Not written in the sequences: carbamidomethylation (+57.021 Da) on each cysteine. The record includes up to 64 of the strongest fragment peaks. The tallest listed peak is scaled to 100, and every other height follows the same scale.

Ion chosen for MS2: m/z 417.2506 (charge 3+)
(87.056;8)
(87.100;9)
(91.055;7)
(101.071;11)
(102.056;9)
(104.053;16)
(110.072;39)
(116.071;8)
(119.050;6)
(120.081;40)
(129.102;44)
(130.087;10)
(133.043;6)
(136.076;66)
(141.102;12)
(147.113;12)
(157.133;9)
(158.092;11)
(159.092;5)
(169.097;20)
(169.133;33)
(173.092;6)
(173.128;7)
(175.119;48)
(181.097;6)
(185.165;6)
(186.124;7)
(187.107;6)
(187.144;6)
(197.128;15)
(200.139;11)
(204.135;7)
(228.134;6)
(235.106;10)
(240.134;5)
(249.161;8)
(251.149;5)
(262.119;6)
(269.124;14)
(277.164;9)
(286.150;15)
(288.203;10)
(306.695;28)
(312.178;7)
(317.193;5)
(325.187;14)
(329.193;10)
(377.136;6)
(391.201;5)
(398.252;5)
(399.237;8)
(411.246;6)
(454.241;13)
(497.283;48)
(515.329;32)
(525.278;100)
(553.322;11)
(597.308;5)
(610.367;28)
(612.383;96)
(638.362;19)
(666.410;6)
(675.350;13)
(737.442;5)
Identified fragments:
immonium Q	101.071
a1	102.056
y1-NH3	158.092
y1	175.119
internal PAA	240.134
b2-NH3	269.124
b2	286.150
y2	288.203
y5++	306.695
internal PVQ	325.187
y3-H2O	398.252
y3-NH3	399.237
precursor-H2O+++	411.246
b4	454.241
a5	497.283
y4	515.329
b5	525.278
a6	610.367
y5	612.383
b6	638.362
Top candidate: ERPAAIPVQIR
ID confidence: 0.99
PTMs: none | Theoretical neutral mass: 1248.7303 Da | Precursor error: -0.2 ppm | Matched intensity: 49% | Backbone bonds with an ion: 7 of 10 | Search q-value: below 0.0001 | Species: Echinococcus multilocularis | Observed mass: 1248.730 Da | Residues the ladder does not order: E1-R2, P3-A4, V8-Q9

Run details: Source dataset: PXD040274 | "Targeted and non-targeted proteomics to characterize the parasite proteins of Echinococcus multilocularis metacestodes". This sample is of Echinococcus multilocularis origin. The sample: material: metacestode vesicle tissue; method: nanoLC C18, Q Exactive, data-dependent label-free. The sample was digested using trypsin. Peptide fragmentation: HCD.